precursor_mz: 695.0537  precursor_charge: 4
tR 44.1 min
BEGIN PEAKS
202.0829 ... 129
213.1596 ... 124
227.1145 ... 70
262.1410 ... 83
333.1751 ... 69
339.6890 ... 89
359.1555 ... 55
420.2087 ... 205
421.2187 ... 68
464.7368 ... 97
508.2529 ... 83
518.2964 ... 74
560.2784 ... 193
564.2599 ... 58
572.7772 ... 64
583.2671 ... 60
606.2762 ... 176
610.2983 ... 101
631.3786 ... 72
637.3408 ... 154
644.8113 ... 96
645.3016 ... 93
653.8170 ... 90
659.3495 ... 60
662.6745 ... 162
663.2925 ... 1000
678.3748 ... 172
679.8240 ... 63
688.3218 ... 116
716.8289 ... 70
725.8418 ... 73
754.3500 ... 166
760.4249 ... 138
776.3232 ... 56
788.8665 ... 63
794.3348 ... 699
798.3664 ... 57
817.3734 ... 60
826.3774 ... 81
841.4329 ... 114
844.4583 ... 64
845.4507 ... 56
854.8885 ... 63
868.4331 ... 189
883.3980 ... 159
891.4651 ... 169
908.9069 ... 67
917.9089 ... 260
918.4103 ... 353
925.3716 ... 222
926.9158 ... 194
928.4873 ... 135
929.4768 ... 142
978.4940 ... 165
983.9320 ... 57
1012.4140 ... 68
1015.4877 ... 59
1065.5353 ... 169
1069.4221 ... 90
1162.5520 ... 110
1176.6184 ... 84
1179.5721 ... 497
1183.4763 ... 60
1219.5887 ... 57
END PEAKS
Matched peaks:
internal SGG	202.0829
b2-NH3	227.1145
y2	262.1410
y3	333.1751
b6^2	339.6890
y4	420.2087
b7^2	421.2187
b8^2	464.7368
b9^2	508.2529
b10-H2O^2	572.7772
y6	606.2762
b11^2	610.2983
b12-H2O^2	644.8113
b12-NH3^2	645.3016
b12^2	653.8170
y7	663.2925
b6	678.3748
b13-H2O^2	688.3218
b14-H2O^2	716.8289
b14^2	725.8418
b15^2	754.3500
y8-H2O	776.3232
b16-H2O^2	788.8665
y8	794.3348
b17-H2O^2	817.3734
b17^2	826.3774
b7	841.4329
b18^2	854.8885
b19^2	883.3980
b20-H2O^2	917.9089
b20-NH3^2	918.4103
y9	925.3716
b20^2	926.9158
b21-NH3^2	983.9320
y10	1012.4140
b9	1015.4877
y11	1069.4221
b10	1162.5520
y13	1183.4763
b11	1219.5887
ID: SRPLSHYSSFGSSGGSGGGSMMGGESADK [high]
Molecular formula: C112H173N35O44S2 | Theoretical neutral mass: 2776.1817 Da | Mass error: +1.4 ppm | Protein match: CXXC-type zinc finger protein 5 (CXXC5, Q7LFL8) | Precursor neutral mass: 2776.186 Da | Residues the ladder does not order: S1-H6, S13-G14, G24-E25, D28-K29

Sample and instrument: organism=Homo sapiens. The sample: treatment: SP1 motif DNA; method: label-free. Enzymatic digestion was performed using trypsin. Fragmentation by HCD.